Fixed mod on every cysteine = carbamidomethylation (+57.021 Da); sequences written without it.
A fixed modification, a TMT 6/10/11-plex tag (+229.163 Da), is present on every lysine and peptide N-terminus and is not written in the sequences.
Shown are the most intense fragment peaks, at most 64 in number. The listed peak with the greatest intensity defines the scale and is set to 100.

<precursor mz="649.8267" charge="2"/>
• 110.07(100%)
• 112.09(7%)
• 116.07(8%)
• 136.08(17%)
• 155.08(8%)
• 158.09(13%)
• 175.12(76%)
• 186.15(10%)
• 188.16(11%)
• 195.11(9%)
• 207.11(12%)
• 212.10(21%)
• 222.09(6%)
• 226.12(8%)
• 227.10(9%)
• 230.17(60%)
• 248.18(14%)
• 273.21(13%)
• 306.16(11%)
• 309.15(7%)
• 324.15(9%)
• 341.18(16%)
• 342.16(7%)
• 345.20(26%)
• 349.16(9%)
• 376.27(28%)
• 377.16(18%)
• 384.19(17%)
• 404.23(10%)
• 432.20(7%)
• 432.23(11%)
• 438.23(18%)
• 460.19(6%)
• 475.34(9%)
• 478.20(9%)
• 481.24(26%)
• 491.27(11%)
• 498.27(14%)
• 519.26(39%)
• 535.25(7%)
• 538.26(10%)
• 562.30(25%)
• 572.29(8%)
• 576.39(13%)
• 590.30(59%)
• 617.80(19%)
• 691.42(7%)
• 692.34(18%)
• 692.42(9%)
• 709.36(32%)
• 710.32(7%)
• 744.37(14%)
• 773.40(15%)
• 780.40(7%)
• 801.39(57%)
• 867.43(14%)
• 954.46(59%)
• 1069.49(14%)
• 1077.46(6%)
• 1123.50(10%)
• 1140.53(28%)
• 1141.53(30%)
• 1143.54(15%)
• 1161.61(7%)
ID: DSSAPGGPPER (confidence 90%)
Molecular formula: C51[13C]4H88N15[15N]O20 | Monoisotopic mass: 1297.6465 Da | Explained intensity: 59% | Cleavages seen: 7 of 10 | From protein: Endoplasmic reticulum junction formation protein lunapark (LNPK, Q9C0E8) | Taxon: Homo sapiens | Residues the ladder does not order: P5-G6, P8-E10
Fragment matches: 175.12 y1, 230.17 cleaved tag, 954.46 y10, 590.30 b4, 801.39 b7, 519.26 b3, 709.36 y7, 345.20 b1, 481.24 y4-NH3, 562.30 a4, 212.10 internal PGG, 692.34 y7-NH3, 384.19 y3-NH3, 773.40 a7, 867.43 y9, 498.27 y4, 744.37 b6, 158.09 y1-NH3, 491.27 a3, 432.23 b2, 538.26 y5-NH3, 404.23 a2, 195.11 internal PP, 324.15 internal PPE, 227.10 internal PE, 155.08 internal PG, 226.12 internal APG, 572.29 b4-H2O, 112.09 imm(R-NH3), 535.25 internal PGGPPE, 309.15 internal PGGP, 780.40 y8

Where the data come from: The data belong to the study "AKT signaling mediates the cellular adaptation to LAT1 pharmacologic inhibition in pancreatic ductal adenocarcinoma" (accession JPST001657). Derived from Homo sapiens. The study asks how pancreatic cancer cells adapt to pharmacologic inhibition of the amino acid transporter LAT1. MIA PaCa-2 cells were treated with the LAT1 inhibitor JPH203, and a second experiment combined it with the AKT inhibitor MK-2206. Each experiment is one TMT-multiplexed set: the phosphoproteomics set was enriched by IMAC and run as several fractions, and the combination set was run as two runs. Cell lysates digested, labelled with tandem mass tags, phosphopeptides enriched by immobilized metal affinity chromatography (stepwise elution fractions); LC-MS/MS on a Q Exactive with MS2-based TMT quantitation. Conditions of this sample: strain: MIA PaCa-2; material: cells. Proteolysis was carried out with trypsin. Acquisition instrument: Q Exactive.